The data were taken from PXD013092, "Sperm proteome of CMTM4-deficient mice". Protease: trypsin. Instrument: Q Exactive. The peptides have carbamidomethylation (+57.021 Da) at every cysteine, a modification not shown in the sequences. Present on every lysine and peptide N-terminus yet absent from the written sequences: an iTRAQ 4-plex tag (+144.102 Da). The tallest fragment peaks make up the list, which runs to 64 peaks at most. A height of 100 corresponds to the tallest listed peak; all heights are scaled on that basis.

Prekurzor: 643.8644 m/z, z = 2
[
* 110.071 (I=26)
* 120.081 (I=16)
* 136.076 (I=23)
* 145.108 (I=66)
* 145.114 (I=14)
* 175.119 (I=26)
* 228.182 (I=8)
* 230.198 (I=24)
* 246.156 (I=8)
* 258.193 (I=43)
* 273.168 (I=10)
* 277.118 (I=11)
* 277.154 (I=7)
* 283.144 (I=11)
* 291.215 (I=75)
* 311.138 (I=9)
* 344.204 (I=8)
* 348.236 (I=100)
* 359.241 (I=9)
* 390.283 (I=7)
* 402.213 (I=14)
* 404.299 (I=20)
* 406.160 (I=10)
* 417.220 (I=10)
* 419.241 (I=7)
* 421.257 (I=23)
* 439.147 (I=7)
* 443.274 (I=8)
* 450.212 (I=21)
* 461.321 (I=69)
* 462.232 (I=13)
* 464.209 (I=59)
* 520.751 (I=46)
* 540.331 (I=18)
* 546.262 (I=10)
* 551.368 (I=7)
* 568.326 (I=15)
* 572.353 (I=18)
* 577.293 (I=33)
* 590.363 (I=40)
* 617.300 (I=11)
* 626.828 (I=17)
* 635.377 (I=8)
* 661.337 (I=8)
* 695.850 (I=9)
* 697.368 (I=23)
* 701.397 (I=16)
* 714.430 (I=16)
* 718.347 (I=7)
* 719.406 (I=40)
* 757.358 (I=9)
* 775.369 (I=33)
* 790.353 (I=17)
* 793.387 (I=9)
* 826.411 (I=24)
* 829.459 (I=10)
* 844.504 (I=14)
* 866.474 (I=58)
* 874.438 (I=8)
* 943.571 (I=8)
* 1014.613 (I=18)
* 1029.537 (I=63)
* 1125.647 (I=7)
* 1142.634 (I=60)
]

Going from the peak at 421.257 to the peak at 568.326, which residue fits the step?
That is a gap of 147.069, so it matches phenylalanine (F) (residue mass 147.068).

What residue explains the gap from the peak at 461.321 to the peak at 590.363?
Gap of 129.042 observed, consistent with residue mass 129.043 for glutamate (E).

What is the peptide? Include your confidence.
LYFEELGK - 99%

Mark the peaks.
y2 (348.236) | y1 (291.215) | y3 (461.321) | cleaved tag (145.108) | y7 (1029.537) | y6 (866.474) | b1 (258.193) | y4 (590.363) | y5 (719.406) | a1 (230.198) | b5 (826.411) | b2 (421.257) | b4 (697.368) | imm. Y (136.076) | y4-H2O (572.353) | a3 (540.331) | imm. F (120.081) | y5-H2O (701.397) | b3 (568.326) | internal FE (277.118) | internal YF-CO (283.144) | internal FEE (406.160) | internal YF (311.138)

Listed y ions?
y1, y2, y3, y4, y5, y6 and y7.

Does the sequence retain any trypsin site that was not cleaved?
Missed sites: 0.

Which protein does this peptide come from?
Polypeptide N-acetylgalactosaminyltransferase 2 (Galnt2, Q6PB93), residues 315 to 322.

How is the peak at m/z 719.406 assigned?
The signal at m/z 719.406 corresponds to y5, namely the last 5 residues (EELGK), charge 1+.